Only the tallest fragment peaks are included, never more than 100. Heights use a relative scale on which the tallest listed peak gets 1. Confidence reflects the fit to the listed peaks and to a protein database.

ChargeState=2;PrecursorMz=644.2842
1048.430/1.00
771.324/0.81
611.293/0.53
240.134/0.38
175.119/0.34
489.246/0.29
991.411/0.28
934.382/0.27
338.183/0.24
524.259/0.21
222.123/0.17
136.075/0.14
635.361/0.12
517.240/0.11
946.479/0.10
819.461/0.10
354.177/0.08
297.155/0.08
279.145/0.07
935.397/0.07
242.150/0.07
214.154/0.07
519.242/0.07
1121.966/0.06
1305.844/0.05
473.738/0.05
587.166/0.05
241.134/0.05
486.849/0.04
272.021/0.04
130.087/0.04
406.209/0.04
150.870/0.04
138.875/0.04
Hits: {"(pyro)-QKGGYC(cam)SWYR": "99%"}
Formula: C58H78N16O16S
Monoisotopic mass: 1286.5502 Da
Precursor error: +2.8 ppm
Intensity explained: 83%
Bond coverage: 8 of 9
From protein: Metalloproteinase inhibitor 3 (Timp3, P39876)
Residues: 187-196
Protein's organism: Mus musculus
Order taken from the database: Q1-K2
Labelled peaks:
136.075 → imm. Y
175.119 → y1+
222.123 → b2-H2O+
240.134 → b2+
279.145 → b3-H2O+
297.155 → b3+
338.183 → y2+
354.177 → b4+
406.209 → internal KGGY
489.246 → a5+
517.240 → b5+
524.259 → y3+
611.293 → y4+
771.324 → y5+
934.382 → y6+
991.411 → y7+
1048.430 → y8+

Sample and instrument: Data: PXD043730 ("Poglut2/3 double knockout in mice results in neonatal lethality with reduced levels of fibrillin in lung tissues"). Species of origin: Mus musculus. The proteins were cleaved with trypsin. The spectra come from Q Exactive, and fragmentation was by HCD.